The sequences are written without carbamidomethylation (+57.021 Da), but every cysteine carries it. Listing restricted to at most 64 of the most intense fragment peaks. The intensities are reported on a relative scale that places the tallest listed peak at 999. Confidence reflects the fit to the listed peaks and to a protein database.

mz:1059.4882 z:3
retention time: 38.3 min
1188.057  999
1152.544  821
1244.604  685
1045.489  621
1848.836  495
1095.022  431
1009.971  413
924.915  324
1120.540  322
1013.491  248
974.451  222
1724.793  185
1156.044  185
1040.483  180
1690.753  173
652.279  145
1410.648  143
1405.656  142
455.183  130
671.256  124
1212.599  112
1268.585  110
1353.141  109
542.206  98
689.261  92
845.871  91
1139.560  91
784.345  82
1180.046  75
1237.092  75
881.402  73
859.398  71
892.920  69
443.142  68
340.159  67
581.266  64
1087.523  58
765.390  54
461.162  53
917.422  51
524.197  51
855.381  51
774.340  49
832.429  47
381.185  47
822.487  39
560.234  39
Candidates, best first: {"EVEDSELADVAAVSAGNNHEVGSMIAEAM[Oxidation]SK": "strong"}
Mods: oxidation on M29
Precursor mass error: +4.5 ppm
Share of listed intensity explained: 84%
Bonds covered: 17 of 30
Observed mass: 3175.443 Da
Residues the ladder does not order: E1-E6, G16-N18, G22-M24, I25-A26, E27-A28, M29-K31
Assigned peaks: 381.19 = y3; 581.27 = y5; 765.39 = y7; 1040.48 = y10; 1139.56 = y11; 1268.59 = y12; 1405.66 = y13; 1690.75 = y16; 845.87 = y16(2+); 881.40 = y17(2+); 1848.84 = y18; 924.92 = y18(2+); 974.45 = y19(2+); 1009.97 = y20(2+); 1045.49 = y21(2+); 1095.02 = y22(2+); 1152.54 = y23(2+); 1188.06 = y24(2+); 1244.60 = y25(2+); 689.26 = b6; 832.43 = y8-64; 892.92 = y18-64(2+); 1013.49 = y21-64(2+); 1120.54 = y23-64(2+); 1212.60 = y25-64(2+); 455.18 = b4-18; 542.21 = b5-18; 671.26 = b6-18; 784.35 = b7-18; 855.38 = b8-18

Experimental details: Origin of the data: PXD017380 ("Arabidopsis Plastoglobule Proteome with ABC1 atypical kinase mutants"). The sample was taken from Arabidopsis thaliana. Experimental condition: strain: Col-0; time: 2.5 weeks growth; medium: soil, 16 hour photoperiod. Proteins were proteolysed with trypsin. Data were collected on Q Exactive.